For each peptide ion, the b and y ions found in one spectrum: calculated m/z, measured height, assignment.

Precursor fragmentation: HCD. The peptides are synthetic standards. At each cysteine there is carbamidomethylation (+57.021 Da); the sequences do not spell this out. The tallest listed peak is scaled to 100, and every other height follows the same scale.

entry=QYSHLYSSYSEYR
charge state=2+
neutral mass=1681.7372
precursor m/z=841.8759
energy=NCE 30
# mz | Relative (%) | Ion
175.119 | 10 | y1
292.129 | 6 | b2
338.182 | 34 | y2
379.161 | 6 | b3
516.220 | 10 | b4
554.257 | 7 | y4
629.304 | 15 | b5
652.799 | 20 | y10²⁺
696.315 | 15 | y11²⁺
717.320 | 8 | y5
777.847 | 3 | y12²⁺
792.367 | 3 | b6
804.352 | 16 | y6
891.384 | 54 | y7
1054.448 | 100 | y8
1167.532 | 51 | y9
1304.591 | 14 | y10
1391.623 | 20 | y11
$$$$

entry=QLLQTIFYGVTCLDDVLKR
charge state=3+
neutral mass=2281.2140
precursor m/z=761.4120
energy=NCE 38
# mz | Relative (%) | Ion
175.119 | 75 | y1
242.150 | 73 | b2
303.214 | 19 | y2
355.234 | 30 | b3
416.298 | 22 | y3
509.771 | 6 | y8²⁺
515.366 | 84 | y4
560.295 | 21 | y9²⁺
584.340 | 3 | b5
630.393 | 72 | y5
638.340 | 5 | y11²⁺
745.420 | 64 | y6
844.493 | 4 | b7
858.504 | 50 | y7
1018.535 | 68 | y8
1119.583 | 100 | y9
1218.651 | 20 | y10
1275.673 | 71 | y11
1438.736 | 24 | y12
1585.804 | 10 | y13
$$$$

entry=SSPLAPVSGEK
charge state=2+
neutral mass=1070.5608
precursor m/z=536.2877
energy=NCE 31
# mz | Relative (%) | Ion
147.113 | 3 | y1
175.071 | 9 | b2
272.124 | 2 | b3
308.669 | 3 | y6²⁺
333.177 | 4 | y3
344.187 | 1 | y7²⁺
385.208 | 2 | b4
420.209 | 12 | y4
449.256 | 100 | y9²⁺
456.245 | 2 | b5
492.772 | 2 | y10²⁺
519.277 | 2 | y5
616.330 | 79 | y6
687.367 | 88 | y7
800.451 | 35 | y8
897.504 | 25 | y9
$$$$

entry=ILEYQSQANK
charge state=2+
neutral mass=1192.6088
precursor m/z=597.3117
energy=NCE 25
# mz | Relative (%) | Ion
147.113 | 3 | y1
227.175 | 59 | b2
261.156 | 6 | y2
332.193 | 7 | y3
338.175 | 1 | y6²⁺
356.218 | 20 | b3
419.706 | 2 | y7²⁺
460.251 | 4 | y4
484.228 | 5 | y8²⁺
519.281 | 4 | b4
540.770 | 12 | y9²⁺
547.283 | 20 | y5
647.340 | 4 | b5
675.342 | 18 | y6
734.372 | 1 | b6
838.405 | 46 | y7
862.430 | 1 | b7
933.468 | 2 | b8
967.448 | 100 | y8
1047.510 | 1 | b9
1080.532 | 17 | y9
$$$$

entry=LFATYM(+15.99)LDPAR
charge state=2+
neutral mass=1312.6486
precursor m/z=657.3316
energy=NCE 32
# mz | Relative (%) | Ion
175.119 | 9 | y1
261.160 | 53 | b2
332.197 | 12 | b3
343.209 | 100 | y3
359.681 | 2 | y6²⁺
433.245 | 3 | b4
441.213 | 9 | y7²⁺
458.236 | 14 | y4
491.737 | 3 | y8²⁺
527.255 | 1 | y9²⁺
571.320 | 21 | y5
600.790 | 1 | y10²⁺
718.355 | 24 | y6
743.343 | 1 | b6
881.419 | 21 | y7
982.466 | 22 | y8
1053.503 | 34 | y9
1200.572 | 4 | y10
$$$$

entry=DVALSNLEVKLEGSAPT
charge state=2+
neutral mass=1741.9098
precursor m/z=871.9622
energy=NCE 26
# mz | Relative (%) | Ion
120.066 | 1 | y1
215.103 | 7 | b2
217.118 | 100 | y2
286.140 | 21 | b3
288.155 | 9 | y3
399.224 | 8 | b4
432.209 | 3 | y5
486.256 | 4 | b5
600.299 | 2 | b6
656.361 | 2 | b12²⁺
713.383 | 9 | b7
728.388 | 2 | b14²⁺
802.430 | 6 | y8
812.433 | 6 | b16²⁺
842.425 | 7 | b8
901.499 | 6 | y9
941.494 | 9 | b9
1030.542 | 7 | y10
1143.626 | 3 | y11
1182.673 | 3 | b11
1257.668 | 3 | y12
1311.715 | 3 | b12
1344.701 | 7 | y13
1368.737 | 1 | b13
1526.806 | 4 | b15
$$$$

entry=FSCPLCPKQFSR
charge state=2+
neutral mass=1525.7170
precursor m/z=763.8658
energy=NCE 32
# mz | Relative (%) | Ion
175.119 | 6 | y1
235.108 | 5 | b2
262.151 | 4 | y2
381.716 | 1 | y6²⁺
395.138 | 9 | b3
409.219 | 8 | y3
461.732 | 15 | y7²⁺
492.191 | 3 | b4
518.274 | 7 | y8²⁺
537.278 | 9 | y4
566.800 | 65 | y9²⁺
605.275 | 4 | b5
646.816 | 37 | y10²⁺
665.373 | 4 | y5
690.332 | 15 | y11²⁺
762.426 | 88 | y6
765.306 | 3 | b6
922.456 | 47 | y7
1035.540 | 16 | y8
1118.512 | 2 | b9
1132.593 | 100 | y9
1292.624 | 8 | y10
1379.656 | 2 | y11
$$$$

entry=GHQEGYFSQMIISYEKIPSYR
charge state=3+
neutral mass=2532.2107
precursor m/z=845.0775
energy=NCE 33
# mz | Relative (%) | Ion
175.119 | 14 | y1
195.088 | 81 | b2
323.146 | 25 | b3
338.182 | 4 | y2
410.175 | 4 | b7²⁺
452.189 | 9 | b4
453.691 | 5 | b8²⁺
509.210 | 8 | b5
517.720 | 8 | b9²⁺
522.267 | 100 | y4
571.796 | 6 | y9²⁺
583.240 | 13 | b10²⁺
628.338 | 8 | y10²⁺
635.351 | 28 | y5
672.274 | 16 | b6
763.446 | 25 | y6
814.429 | 5 | y13²⁺
819.342 | 18 | b7
892.489 | 32 | y7
906.374 | 8 | b8
931.479 | 6 | y15²⁺
1034.433 | 19 | b9
1055.552 | 27 | y8
1106.043 | 7 | y18²⁺
1142.584 | 64 | y9
1165.473 | 19 | b10
1255.668 | 54 | y10
1278.557 | 9 | b11
1368.752 | 17 | y11
1499.793 | 8 | y12
$$$$

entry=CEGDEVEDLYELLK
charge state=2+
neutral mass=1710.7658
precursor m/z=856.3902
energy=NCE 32
# mz | Relative (%) | Ion
147.113 | 24 | y1
260.197 | 29 | y2
290.081 | 100 | b2
347.102 | 41 | b3
373.281 | 35 | y3
462.129 | 49 | b4
502.324 | 34 | y4
591.172 | 24 | b5
665.387 | 32 | y5
690.240 | 8 | b6
778.471 | 28 | y6
819.283 | 3 | b7
893.498 | 36 | y7
934.309 | 8 | b8
1022.540 | 84 | y8
1047.394 | 8 | b9
1121.609 | 49 | y9
1210.457 | 2 | b10
1250.651 | 28 | y10
1339.500 | 3 | b11
1365.678 | 14 | y11
1422.700 | 70 | y12
1551.742 | 6 | y13
$$$$

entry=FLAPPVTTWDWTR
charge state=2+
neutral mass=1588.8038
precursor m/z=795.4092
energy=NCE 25
# mz | Relative (%) | Ion
175.119 | 1 | y1
261.160 | 8 | b2
332.197 | 3 | b3
429.250 | 1 | b4
462.246 | 1 | y3
577.273 | 1 | y4
581.288 | 3 | y9²⁺
625.371 | 1 | b6
629.814 | 100 | y10²⁺
665.333 | 10 | y11²⁺
721.875 | 1 | y12²⁺
726.419 | 1 | b7
763.352 | 1 | y5
864.400 | 2 | y6
965.448 | 3 | y7
1064.516 | 1 | y8
1161.569 | 9 | y9
1258.621 | 11 | y10
1329.659 | 4 | y11
$$$$

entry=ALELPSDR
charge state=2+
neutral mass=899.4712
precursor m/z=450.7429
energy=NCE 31
# mz | Relative (%) | Ion
175.119 | 19 | y1
185.128 | 52 | b2
237.619 | 18 | y4²⁺
290.146 | 1 | y2
294.161 | 2 | y5²⁺
314.171 | 28 | b3
377.178 | 4 | y3
427.255 | 1 | b4
474.231 | 100 | y4
587.315 | 41 | y5
716.357 | 76 | y6
829.441 | 1 | y7
$$$$

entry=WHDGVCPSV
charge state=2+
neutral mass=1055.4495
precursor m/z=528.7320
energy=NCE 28
# mz | Relative (%) | Ion
118.086 | 11 | y1
205.118 | 29 | y2
298.135 | 3 | b5²⁺
302.171 | 80 | y3
324.146 | 20 | b2
378.150 | 12 | b6²⁺
426.677 | 6 | b7²⁺
439.172 | 6 | b3
462.202 | 16 | y4
470.193 | 8 | b8²⁺
496.194 | 4 | b4
595.262 | 37 | b5
755.293 | 100 | b6
939.378 | 9 | b8
$$$$

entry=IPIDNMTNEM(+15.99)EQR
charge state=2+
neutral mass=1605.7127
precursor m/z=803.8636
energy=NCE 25
# mz | Relative (%) | Ion
175.119 | 4 | y1
211.144 | 17 | b2
303.178 | 7 | y2
324.228 | 6 | b3
432.220 | 2 | y3
439.255 | 11 | b4
553.298 | 3 | b5
579.255 | 5 | y4
684.339 | 5 | b6
698.795 | 4 | y11²⁺
708.298 | 4 | y5
747.322 | 100 | y12²⁺
785.386 | 2 | b7
822.341 | 9 | y6
923.389 | 19 | y7
1028.472 | 2 | b9
1054.429 | 8 | y8
1168.472 | 11 | y9
1283.499 | 25 | y10
1304.550 | 3 | b11
1396.583 | 14 | y11
1493.636 | 1 | y12
$$$$